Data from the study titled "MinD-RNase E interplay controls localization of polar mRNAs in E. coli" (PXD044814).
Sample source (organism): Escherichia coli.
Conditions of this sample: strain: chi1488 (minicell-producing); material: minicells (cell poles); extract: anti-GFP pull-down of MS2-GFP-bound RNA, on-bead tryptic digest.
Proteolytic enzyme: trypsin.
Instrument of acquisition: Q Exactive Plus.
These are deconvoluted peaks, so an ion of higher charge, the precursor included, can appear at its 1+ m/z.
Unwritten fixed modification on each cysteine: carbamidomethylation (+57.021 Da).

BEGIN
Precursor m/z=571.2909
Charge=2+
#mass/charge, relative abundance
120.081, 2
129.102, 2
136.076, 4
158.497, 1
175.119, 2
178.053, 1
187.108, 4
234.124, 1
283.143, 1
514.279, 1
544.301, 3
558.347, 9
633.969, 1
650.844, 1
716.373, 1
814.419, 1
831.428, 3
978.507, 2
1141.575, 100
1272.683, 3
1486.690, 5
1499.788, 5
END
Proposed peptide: YFGTDGIRGR [fairly high, 90%]
Precursor error: -0.3 ppm
Bonds covered: 4 of 9
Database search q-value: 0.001
Peak assignments:
precursor 1141.575
y5 558.347
imm(Y) 136.076
y8 831.428
y9 978.507
imm(F) 120.081
y1 175.119
a2 283.143
y8-NH3 814.419